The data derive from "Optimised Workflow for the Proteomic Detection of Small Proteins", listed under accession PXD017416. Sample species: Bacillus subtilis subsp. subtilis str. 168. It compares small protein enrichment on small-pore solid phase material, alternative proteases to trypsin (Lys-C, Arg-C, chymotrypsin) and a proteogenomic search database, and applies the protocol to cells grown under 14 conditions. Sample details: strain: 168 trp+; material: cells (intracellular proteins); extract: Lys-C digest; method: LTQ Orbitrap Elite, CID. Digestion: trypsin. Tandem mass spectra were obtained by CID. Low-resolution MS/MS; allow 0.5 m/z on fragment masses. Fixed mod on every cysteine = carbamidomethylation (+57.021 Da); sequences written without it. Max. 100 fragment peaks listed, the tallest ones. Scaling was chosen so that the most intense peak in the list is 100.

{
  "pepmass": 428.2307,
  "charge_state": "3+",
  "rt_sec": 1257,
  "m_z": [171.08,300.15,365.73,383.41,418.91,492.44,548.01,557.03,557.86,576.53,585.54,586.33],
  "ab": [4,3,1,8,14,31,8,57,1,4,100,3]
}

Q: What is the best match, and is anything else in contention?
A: LGEFAPTRTYK (confident, 99%)

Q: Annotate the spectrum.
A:
383.41  y6(2+)
418.91  y7(2+)
492.44  y8(2+)
557.03  y9(2+)
585.54  y10(2+)
171.08  b2
300.15  b3
548.01  y9-H2O(2+)
576.53  y10-H2O(2+)